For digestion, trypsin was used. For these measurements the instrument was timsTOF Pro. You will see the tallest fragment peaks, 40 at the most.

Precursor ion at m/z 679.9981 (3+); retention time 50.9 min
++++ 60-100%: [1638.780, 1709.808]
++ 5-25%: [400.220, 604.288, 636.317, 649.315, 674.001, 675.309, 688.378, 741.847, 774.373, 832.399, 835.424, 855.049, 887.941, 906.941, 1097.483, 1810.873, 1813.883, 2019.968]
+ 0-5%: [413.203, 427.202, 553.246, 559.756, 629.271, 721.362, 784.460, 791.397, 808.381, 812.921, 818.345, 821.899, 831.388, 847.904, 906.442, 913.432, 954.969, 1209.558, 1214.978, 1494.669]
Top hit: GGLTAGVNASLEHGVYYSSR
Confidence: 99%
Molecular formula: C88H136N26O30
Monoisotopic mass: 2036.9916 Da
Error: -9.4 ppm
Matched intensity: 60%
Bond coverage: 10 of 19
Precursor neutral mass: 2036.972 Da
Order not shown by the fragments: G1-L3, N8-A9, S10-L11, E12-H13, Y16-R20
Assigned peaks:
ion	m/z
y15	1638.780
y16	1709.808
y13^2	741.847
p-H2O^3	674.001
y17	1810.873
b5	400.220
y6	774.373
y11^2	649.315
y5	675.309
y9	1097.483
y14^2	791.397
y7	831.388